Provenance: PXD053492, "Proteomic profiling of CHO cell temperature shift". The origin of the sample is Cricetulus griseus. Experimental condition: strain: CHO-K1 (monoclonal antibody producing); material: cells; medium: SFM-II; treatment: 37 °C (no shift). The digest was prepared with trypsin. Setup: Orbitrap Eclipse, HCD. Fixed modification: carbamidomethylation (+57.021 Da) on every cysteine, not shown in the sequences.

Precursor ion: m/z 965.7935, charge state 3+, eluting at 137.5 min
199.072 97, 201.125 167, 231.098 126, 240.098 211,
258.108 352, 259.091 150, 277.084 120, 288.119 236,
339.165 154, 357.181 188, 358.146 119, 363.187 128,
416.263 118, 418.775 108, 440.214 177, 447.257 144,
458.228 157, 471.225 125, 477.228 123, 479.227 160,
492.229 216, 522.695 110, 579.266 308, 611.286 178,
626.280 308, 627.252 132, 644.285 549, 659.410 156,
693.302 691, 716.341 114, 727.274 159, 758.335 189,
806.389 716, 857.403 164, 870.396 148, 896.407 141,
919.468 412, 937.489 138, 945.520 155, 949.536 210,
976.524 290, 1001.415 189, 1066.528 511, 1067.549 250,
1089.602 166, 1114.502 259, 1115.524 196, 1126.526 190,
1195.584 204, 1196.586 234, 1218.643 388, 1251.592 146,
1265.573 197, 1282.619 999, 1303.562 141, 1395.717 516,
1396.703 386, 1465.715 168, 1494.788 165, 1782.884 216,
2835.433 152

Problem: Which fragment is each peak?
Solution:
m/z 201.125: internal VT
m/z 231.098: internal TE
m/z 240.098: b(2)-H2O+
m/z 258.108: b(2)+
m/z 259.091: internal EE
m/z 288.119: internal TGE
m/z 339.165: b(3)-H2O+
m/z 357.181: b(3)+
m/z 358.146: internal PEM
m/z 363.187: y(3)+
m/z 440.214: b(4)-H2O+
m/z 458.228: b(4)+
m/z 471.225: internal PEMI
m/z 492.229: y(4)+
m/z 579.266: y(5)+
m/z 626.280: b(6)-H2O+
m/z 627.252: b(6)-NH3+
m/z 644.285: b(6)+
m/z 693.302: y(6)+
m/z 806.389: y(7)+
m/z 870.396: b(8)+
m/z 919.468: y(8)+
m/z 1001.415: b(9)+
m/z 1066.528: y(9)+
m/z 1114.502: b(10)+
m/z 1195.584: y(10)+
m/z 1196.586: y(10)+ M+1
m/z 1265.573: y(11)-NH3+
m/z 1282.619: y(11)+
m/z 1395.717: y(12)+
m/z 1494.788: y(13)+

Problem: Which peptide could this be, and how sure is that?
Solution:
  EQVTGEPEMIGTEVISEFLINSEESK - high